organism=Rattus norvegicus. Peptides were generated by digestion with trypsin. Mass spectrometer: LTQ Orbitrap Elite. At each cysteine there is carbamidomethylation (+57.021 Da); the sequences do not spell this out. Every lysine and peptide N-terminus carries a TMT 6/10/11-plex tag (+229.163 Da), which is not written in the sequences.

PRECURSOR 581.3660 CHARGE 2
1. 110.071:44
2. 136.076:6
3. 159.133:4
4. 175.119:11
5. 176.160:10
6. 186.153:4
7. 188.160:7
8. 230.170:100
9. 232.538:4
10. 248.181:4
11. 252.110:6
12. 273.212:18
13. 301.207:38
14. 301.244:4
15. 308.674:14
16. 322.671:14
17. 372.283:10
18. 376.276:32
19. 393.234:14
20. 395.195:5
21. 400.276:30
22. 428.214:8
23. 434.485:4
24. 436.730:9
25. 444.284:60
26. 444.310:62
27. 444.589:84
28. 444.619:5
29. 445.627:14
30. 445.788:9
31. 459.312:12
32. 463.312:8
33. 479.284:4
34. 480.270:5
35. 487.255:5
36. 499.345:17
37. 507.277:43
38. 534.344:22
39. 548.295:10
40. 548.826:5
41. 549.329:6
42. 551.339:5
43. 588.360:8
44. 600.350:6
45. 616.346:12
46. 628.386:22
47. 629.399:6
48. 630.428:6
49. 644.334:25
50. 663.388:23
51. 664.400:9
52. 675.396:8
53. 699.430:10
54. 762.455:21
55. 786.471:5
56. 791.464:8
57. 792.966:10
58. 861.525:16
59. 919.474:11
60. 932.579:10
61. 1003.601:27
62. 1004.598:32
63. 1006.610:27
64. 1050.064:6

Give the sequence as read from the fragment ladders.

The precursor's neutral mass is 1160.717 Da, given m/z 581.3660 and charge 2+.

y ions: C-terminus first, starting mass water plus a proton (19.018):
y1 376.276: +357.258 = K(+229.16)
y2 463.312: +87.036 = S
y3 534.344: +71.032 = A
y4 663.388: +129.044 = E
y5 762.455: +99.067 = V
y6 861.525: +99.070 = V
Step from the last y ion to MH+: 300.20 = A with the terminal +229.16

b-ion ladder, read starting at the N-terminus, from a single proton (1.007):
b1 301.207: +300.200 = A with the terminal +229.16
b2 400.276: +99.069 = V
b3 499.345: +99.069 = V
b4 628.386: +129.041 = E
b5 699.430: +71.044 = A
Gap from the last b ion to MH+ - H2O: 444.28 = possibly K(+229.16) + S (order not shown)

Answer: the peptide is AVVEASK, with calculated mass 1160.717 Da.

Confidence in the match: 99%
Annotation:
230.170 → tag ion
273.212 → a1
301.207 → b1
372.283 → a2
376.276 → y1
400.276 → b2
463.312 → y2
499.345 → b3
534.344 → y3
628.386 → b4
663.388 → y4
699.430 → b5
762.455 → y5
861.525 → y6